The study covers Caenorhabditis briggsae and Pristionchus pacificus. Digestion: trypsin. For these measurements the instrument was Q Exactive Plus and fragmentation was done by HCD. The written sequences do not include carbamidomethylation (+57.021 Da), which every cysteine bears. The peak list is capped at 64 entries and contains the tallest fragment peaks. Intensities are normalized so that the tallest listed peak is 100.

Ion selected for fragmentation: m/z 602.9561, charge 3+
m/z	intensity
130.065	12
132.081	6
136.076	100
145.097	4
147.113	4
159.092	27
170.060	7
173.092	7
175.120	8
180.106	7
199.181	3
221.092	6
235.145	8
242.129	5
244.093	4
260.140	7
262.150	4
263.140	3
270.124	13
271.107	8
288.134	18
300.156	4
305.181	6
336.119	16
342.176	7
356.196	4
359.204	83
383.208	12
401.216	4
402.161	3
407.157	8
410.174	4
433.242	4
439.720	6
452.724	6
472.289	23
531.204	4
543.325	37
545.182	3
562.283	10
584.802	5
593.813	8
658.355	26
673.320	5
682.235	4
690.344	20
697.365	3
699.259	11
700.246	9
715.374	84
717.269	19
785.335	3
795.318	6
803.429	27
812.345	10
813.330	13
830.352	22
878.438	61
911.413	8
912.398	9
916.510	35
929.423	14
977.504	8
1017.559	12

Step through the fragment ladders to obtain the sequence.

For the precursor at m/z 602.9561 in charge state 3+, the neutral mass is 1805.846 Da.

y ions, from the C-terminus, starting at water plus a proton (19.018):
y1 175.120: +156.102 = R
y2 262.150: +87.030 = S
y3 359.204: +97.054 = P
y4 472.289: +113.085 = L/I
y5 543.325: +71.036 = A
y6 658.355: +115.030 = D
y7 715.374: +57.019 = G
y8 878.438: +163.064 = Y
y9 977.504: +99.066 = V
From the last y ion to the intact peptide (MH+): 829.35 = an unassigned stretch

b series, N-terminal end first, starting from the mass of a proton (1.007):
b2 173.092: +172.085 = tentatively A + T, order unknown
b4 402.161: +229.069 = tentatively D + N, order unknown
b5 531.204: +129.043 = E
b 717.269: +186.065 = tentatively W, or A + D, or E + G, order unknown
b 830.352: +113.083 = L/I
b 929.423: +99.071 = V

So far the sequence reads <gap 172.085><gap 229.069>E<gap 186.065>LVYGDALPSR, with masses in place of the unread parts. Read L as L or I.

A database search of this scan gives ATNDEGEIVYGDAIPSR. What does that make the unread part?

AT accounts for the 172.085 gap (calc. 172.085).
ND accounts for the 229.069 gap (calc. 229.070).
GE accounts for the 186.065 gap (calc. 186.064).
Total: 1805.843 Da calculated, 1805.846 Da from the precursor.

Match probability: 99%
Annotated peaks: 136.076: Y immonium, 145.097: a2, 173.092: b2, 175.120: y1, 180.106: y3 2+, 221.092: internal YG, 235.145: internal VY-CO, 244.093: internal GDA, 262.150: y2, 263.140: internal VY, 300.156: internal GEI, 336.119: internal YGD, 342.176: y3-NH3, 359.204: y3, 402.161: b4, 407.157: internal YGDA, 433.242: internal IVYG, 439.720: y8 2+, 472.289: y4, 531.204: b5, 543.325: y5, 658.355: y6, 697.365: y7-H2O, 699.259: b7-H2O, 700.246: b7-NH3, 715.374: y7, 717.269: b7, 812.345: b8-H2O, 813.330: b8-NH3, 830.352: b8, 878.438: y8, 911.413: b9-H2O, 912.398: b9-NH3, 929.423: b9, 977.504: y9